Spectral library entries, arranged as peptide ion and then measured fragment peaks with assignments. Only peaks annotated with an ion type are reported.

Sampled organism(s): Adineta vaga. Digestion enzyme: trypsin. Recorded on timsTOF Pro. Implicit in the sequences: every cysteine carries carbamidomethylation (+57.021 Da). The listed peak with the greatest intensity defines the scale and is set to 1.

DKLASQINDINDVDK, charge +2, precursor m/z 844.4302
(932.43,1.00) [y8] (835.92,0.96) [precursor-NH3^2]
(428.25,0.91) [b4] (756.42,0.75) [b7]
(357.21,0.71) [b3] (1045.51,0.67) [y9]
(703.36,0.67) [y6] (590.28,0.67) [y5]
(1260.61,0.61) [y11] (1331.64,0.50) [y12]
(643.34,0.46) [b6] (835.42,0.44) [precursor-H2O^2]
(339.20,0.37) [b3-H2O] (786.92,0.34) [y14^2]
(476.24,0.33) [y4] (244.13,0.30) [b2]
(818.39,0.30) [y7] (870.47,0.29) [b8]
(1173.57,0.29) [y10] (722.87,0.26) [y13^2]
(985.50,0.26) [b9] (1098.58,0.24) [b10]
(625.33,0.24) [b6-H2O] (400.26,0.24) [a4]
(262.14,0.23) [y2] (361.21,0.22) [y3]
(515.28,0.22) [b5] (626.32,0.21) [b6-NH3]
(1444.72,0.16) [y13] (329.22,0.14) [a3]
(226.12,0.13) [b2-H2O]
How sure: 99%

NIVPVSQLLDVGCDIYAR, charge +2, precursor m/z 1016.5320
(853.43,1.00) [y15^2] (854.38,0.58) [y7]
(903.98,0.48) [y16^2 M+2] (327.20,0.43) [b3]
(1068.48,0.32) [y9] (903.47,0.27) [y16^2 M+1]
(1181.56,0.21) [y10] (525.30,0.20) [PVSQL internal]
(902.97,0.18) [y16^2] (738.42,0.15) [b7]
(797.37,0.14) [y6] (954.45,0.14) [y8 M+1]
(522.30,0.13) [y4] (953.45,0.12) [y8]
(1007.53,0.12) [precursor-H2O^2] (1079.61,0.12) [b10]
How sure: 99%

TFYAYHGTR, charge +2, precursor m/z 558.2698
(867.41,1.00) [y7] (704.35,0.93) [y6]
(633.31,0.46) [y5] (333.19,0.31) [y3]
(470.25,0.24) [y4] (507.75,0.17) [y8^2]
(412.19,0.13) [b3] (221.13,0.11) [a2]
(434.21,0.11) [y7^2] (535.23,0.06) [YAYH internal]
(483.23,0.06) [b4] (352.67,0.05) [y6^2]
How sure: 99%